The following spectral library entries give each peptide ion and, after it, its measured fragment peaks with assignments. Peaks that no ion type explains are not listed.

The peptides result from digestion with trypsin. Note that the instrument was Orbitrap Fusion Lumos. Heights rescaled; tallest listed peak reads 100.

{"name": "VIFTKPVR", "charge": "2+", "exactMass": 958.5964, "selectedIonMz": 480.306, "masses": [120.081,175.119,185.164,213.159,221.127,230.149,249.122,250.170,300.695,354.212,360.231,365.224,371.239,421.765,499.335,600.380,729.441,730.428,747.449,860.535], "heights": [6,5,35,13,3,2,2,1,3,3,1,2,18,2,12,27,2,4,100,17], "ann": ["imm. F","y1","a2","b2","FT-CO internal","TK internal","FT internal","y4²⁺","y5²⁺","y3-NH3","b3","y6-H2O²⁺","y3","y7-H2O²⁺","y4","y5","y6-H2O","y6-NH3","y6","y7"]}
Certainty: 0.99

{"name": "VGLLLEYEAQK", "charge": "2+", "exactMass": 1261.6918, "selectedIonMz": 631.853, "masses": [129.102,147.113,157.097,199.180,200.103,227.175,243.134,257.161,258.144,270.181,275.102,275.171,284.196,293.113,346.208,355.270,356.217,364.150,383.265,397.281,404.144,406.196,422.154,457.238,475.251,493.193,535.239,638.314,749.343,767.356,863.417,880.440,993.524,1106.609,1163.628], "heights": [8,7,12,17,3,12,5,6,11,59,3,12,19,9,26,19,3,6,12,5,6,5,5,4,15,5,5,39,12,63,4,100,48,6,21], "ann": ["a2","y1","b2","LL-CO internal","AQ internal","LL internal","LE internal","y2-H2O","y2-NH3","b3","EY-H2O internal","y2","GLL internal","EY internal","y3","a4","LLE internal","YEA internal","b4","GLLL internal","EYE-H2O internal","LEY internal","EYE internal","y4-H2O","y4","EYEA internal","LEYE internal","y5","y6-H2O","y6","y7-NH3","y7","y8","y9","y10"]}
Certainty: 0.99

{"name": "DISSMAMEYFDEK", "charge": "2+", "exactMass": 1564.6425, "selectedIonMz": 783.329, "masses": [104.053,120.080,129.102,147.112,175.090,201.123,203.084,229.118,258.145,261.090,263.102,276.155,288.100,293.115,298.139,306.111,316.150,332.127,377.148,385.171,391.183,424.150,426.164,495.189,516.215,538.250,555.206,701.313,812.346,830.356,961.396,1032.432,1163.469,1250.508,1337.535], "heights": [8,3,3,5,3,100,5,30,10,6,3,13,7,2,10,3,5,7,6,10,15,4,5,4,2,21,3,24,5,17,26,32,11,10,17], "ann": ["imm. M","imm. F","y1-H2O","y1","MA-CO internal","a2","MA internal","b2","y2-H2O","ME internal","FD internal","y2","SSM-H2O internal","EY internal","b3-H2O","SSM internal","b3","AME internal","SSMA internal","b4-H2O","y3","MEY internal","YFD internal","AMEY internal","b5-H2O","y4","EYFD internal","y5","y6-H2O","y6","y7","y8","y9","y10","y11"]}
Certainty: 0.99

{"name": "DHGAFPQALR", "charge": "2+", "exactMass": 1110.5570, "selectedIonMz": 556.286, "masses": [110.071,120.080,175.119,225.098,226.118,235.082,253.093,292.103,310.114,353.156,363.140,381.151,413.196,500.224,528.219,567.321,584.351,731.416,802.458,859.477,996.536], "heights": [9,2,12,13,2,4,62,6,13,3,4,15,2,3,8,5,38,21,19,100,14], "ann": ["imm. H","imm. F","y1","a2","PQ internal","b2-H2O","b2","b3-H2O","b3","a4","b4-H2O","b4","HGAF internal","a5","b5","y5-NH3","y5","y6","y7","y8","y9"]}
Certainty: 0.99

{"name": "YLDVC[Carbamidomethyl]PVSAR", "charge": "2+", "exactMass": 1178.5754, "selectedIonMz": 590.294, "masses": [133.043,136.076,175.119,187.107,249.159,260.105,277.154,333.188,357.160,392.181,512.283,529.308,672.312,689.339,770.401,788.408,886.409,903.433,1016.518], "heights": [4,56,7,4,52,2,15,4,3,29,4,48,3,58,2,34,2,100,11], "ann": ["imm. C(cam)","imm. Y","y1","VS internal","a2","VC[Carbamidomethyl] internal","b2","y3","VC[Carbamidomethyl]P internal","b3","y5-NH3","y5","y6-NH3","y6","y7-H2O","y7","y8-NH3","y8","y9"]}
Certainty: 0.99

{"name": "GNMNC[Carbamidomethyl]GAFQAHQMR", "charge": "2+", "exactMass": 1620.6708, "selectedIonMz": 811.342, "masses": [104.053,155.045,172.071,175.119,246.090,275.081,289.097,303.113,306.158,400.128,417.152,434.219,459.225,571.276,603.270,642.311,660.294,753.347,770.370,900.408,917.439,988.479,1188.493,1205.527,1302.538,1319.568], "heights": [20,10,53,32,16,14,8,12,27,9,9,38,8,65,11,72,9,10,61,9,100,45,12,78,12,46], "ann": ["imm. M","b2-NH3","b2","y1","NM internal","NC[Carbamidomethyl] internal","C[Carbamidomethyl]GA internal","b3","y2","b4-NH3","b4","y3","y7²⁺","y4","y10²⁺","y5","y11²⁺","y6-NH3","y6","y7-NH3","y7","y8","y10-NH3","y10","y11-NH3","y11"]}
Certainty: 0.99